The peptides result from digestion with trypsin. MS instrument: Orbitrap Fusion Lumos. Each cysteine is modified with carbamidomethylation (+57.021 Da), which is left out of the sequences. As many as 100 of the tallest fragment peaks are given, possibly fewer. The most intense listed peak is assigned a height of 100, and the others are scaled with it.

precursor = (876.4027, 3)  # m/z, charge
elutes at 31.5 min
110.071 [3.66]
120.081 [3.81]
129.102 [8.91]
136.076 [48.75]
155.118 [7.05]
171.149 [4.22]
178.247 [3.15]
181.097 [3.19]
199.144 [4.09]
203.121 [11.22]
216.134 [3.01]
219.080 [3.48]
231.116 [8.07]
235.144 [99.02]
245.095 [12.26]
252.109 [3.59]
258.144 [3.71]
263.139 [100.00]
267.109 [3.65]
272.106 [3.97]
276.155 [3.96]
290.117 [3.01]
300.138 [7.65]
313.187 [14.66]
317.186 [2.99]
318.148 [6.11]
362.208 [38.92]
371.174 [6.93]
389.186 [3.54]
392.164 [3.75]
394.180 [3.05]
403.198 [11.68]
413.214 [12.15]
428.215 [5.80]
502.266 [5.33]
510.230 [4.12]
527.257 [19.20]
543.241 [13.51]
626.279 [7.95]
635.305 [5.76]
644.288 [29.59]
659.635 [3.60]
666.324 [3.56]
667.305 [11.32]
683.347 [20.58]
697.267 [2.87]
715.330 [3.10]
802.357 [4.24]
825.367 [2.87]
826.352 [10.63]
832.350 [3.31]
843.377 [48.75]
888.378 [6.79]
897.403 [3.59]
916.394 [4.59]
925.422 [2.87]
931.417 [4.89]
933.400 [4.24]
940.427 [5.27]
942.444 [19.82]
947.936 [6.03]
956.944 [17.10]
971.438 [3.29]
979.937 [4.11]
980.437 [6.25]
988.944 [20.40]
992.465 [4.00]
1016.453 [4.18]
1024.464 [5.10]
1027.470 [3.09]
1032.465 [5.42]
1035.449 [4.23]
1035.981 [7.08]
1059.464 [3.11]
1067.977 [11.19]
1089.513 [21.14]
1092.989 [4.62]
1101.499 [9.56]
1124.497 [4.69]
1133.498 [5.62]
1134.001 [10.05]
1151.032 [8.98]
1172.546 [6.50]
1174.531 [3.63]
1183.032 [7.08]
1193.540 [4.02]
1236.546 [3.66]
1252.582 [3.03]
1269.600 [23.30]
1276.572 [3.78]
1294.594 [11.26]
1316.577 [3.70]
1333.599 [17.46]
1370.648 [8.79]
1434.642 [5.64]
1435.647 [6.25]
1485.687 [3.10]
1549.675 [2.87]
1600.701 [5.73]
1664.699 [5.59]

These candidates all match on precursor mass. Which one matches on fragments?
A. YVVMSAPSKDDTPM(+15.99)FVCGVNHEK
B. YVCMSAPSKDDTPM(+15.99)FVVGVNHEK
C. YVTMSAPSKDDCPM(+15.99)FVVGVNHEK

A. Matches among the b and y ions: 22 for A, 7 for B and 6 for C.

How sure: 99%
Matched peaks: 263.14 = b(2) | 235.14 = a(2) | 136.08 = imm Y | 843.38 = y(7) | 362.21 = b(3) | 644.29 = int. PSKDDT | 1269.60 = y(11)-CH4SO | 1089.51 = y(9) | 683.35 = y(6) | 988.94 = y(17)++ | 942.44 = y(8) | 527.26 = y(4) | 1333.60 = y(11) | 956.94 = y(17)-CH4SO++ | 313.19 = int. PSK | 543.24 = int. PSKDD | 245.10 = int. PM(+15.99) | 413.21 = y(3) | 667.31 = y(11)++ | 1294.59 = b(12) | 203.12 = int. VM-CO | 1067.98 = y(19)++ | 826.35 = y(7)-NH3 | 1134.00 = y(20)++ 13C | 1101.50 = y(20)-CH4SO++ | 1151.03 = y(21)-CH4SO++ | 129.10 = y(1)-H2O | 1370.65 = y(12)-CH4SO | 231.12 = int. VM | 300.14 = int. VMS-H2O | 1035.98 = y(19)-CH4SO++ | 1183.03 = y(21)++ | 1172.55 = y(10)-CH4SO | 980.44 = y(17)-NH3++ | 1435.65 = y(12) 13C | 318.15 = int. VMS | 428.22 = int. PSKD | 635.31 = y(11)-CH4SO++ | 1600.70 = y(14)-CH4SO | 1434.64 = y(12) | 1133.50 = y(20)++ | 1664.70 = y(14) | 1024.46 = y(18)++ | 931.42 = y(16)-H2O++ | 1124.50 = y(20)-H2O++ | 171.15 = int. VV-CO | 510.23 = y(4)-NH3 | 979.94 = y(17)-H2O++ | 199.14 = int. VV | 1193.54 = b(11) | 992.47 = y(18)-CH4SO++ | 272.11 = int. MSA-H2O | 276.16 = y(2) | 120.08 = imm F | 392.16 = int. PM(+15.99)F | 258.14 = y(2)-H2O | 1316.58 = y(11)-NH3 | 1236.55 = y(10) | 110.07 = imm H | 267.11 = int. HE | 252.11 = int. NH | 666.32 = y(6)-NH3 | 389.19 = int. VMSA | 219.08 = int. MS | 1059.46 = y(19)-NH3++ | 1485.69 = y(13)-CH4SO | 394.18 = int. M(+15.99)FV | 290.12 = int. MSA | 216.13 = int. SK | 1549.68 = y(13) | 825.37 = y(7)-H2O | 925.42 = y(8)-NH3